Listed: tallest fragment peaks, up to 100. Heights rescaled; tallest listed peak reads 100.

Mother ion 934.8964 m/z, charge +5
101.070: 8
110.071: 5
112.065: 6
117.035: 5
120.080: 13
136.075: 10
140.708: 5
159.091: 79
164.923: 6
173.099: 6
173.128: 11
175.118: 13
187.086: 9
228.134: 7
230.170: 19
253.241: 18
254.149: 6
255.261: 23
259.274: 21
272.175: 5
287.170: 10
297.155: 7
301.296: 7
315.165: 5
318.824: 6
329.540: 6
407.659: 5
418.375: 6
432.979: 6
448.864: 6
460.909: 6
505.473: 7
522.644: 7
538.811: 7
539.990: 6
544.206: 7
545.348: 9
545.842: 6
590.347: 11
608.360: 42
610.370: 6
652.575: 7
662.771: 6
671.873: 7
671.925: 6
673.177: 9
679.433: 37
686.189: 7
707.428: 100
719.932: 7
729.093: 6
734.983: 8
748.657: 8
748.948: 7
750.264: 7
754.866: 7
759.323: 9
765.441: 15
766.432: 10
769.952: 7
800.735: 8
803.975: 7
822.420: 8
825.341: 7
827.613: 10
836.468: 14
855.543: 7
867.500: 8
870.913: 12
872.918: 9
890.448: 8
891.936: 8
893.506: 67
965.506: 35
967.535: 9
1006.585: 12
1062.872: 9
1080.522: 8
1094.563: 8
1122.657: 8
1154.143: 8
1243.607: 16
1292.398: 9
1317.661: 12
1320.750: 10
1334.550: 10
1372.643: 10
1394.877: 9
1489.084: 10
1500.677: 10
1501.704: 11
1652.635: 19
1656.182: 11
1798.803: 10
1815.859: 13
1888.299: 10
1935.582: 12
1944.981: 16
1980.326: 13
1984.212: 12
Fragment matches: 175.12 -> y(1) +R, 765.44 -> y(7), 836.47 -> y(8) +A, 965.51 -> y(9) +E, 1080.52 -> y(10) +D, 1243.61 -> y(11) +Y, 1372.64 -> y(12) +E, 1944.98 -> y(15) +SK(+229.16)Q, 608.36 -> b(3) +K(+229.16)YS, 707.43 -> b(4) +V, 893.51 -> b(5) +W, 1006.59 -> b(6) +I, 1320.75 -> b(10), 590.35 -> b(3)-18, 679.43 -> a(4), 228.13 -> internal IGG, 315.17 -> internal IGGS, 101.07 -> imm(Q), 110.07 -> imm(H), 120.08 -> imm(F), 136.08 -> imm(Y), 159.09 -> imm(W), 230.17 -> intact tag
Peptide matches:
1. K(+229.16)YSVWIGGSILASLSTFQQMWISK(+229.16)QEYDEAGPSIVHR (0.85)
2. (+229.16)-KYSVWIGGSILASLSTFQQMWISK(+229.16)QEYDEAGPSIVHR (0.05)
These differ only in where the modification sits.
Modified residues: a TMT 6/10/11-plex tag on K1 and a TMT 6/10/11-plex tag on K24
Theoretical neutral mass: 4669.4409 Da
Precursor error: +1.0 ppm
Matched intensity: 45%
Backbone bonds with an ion: 13 of 36
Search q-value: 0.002
Order taken from the database: K1-S3, G7-I10, L11-I22, S23-Q25, G31-H36

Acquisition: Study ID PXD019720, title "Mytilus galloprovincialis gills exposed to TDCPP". Sample organism: Mytilus galloprovincialis. Conditions of this sample: run type: fraction series; material: gills; mixed conditions: control, solvent control (acetone) and TDCPP 10 µg/L at 7 and 28 days; extract: high pH reversed-phase peptide fraction; fraction: fraction 8. Protein digestion was performed with trypsin. Instrument = LTQ Orbitrap Elite.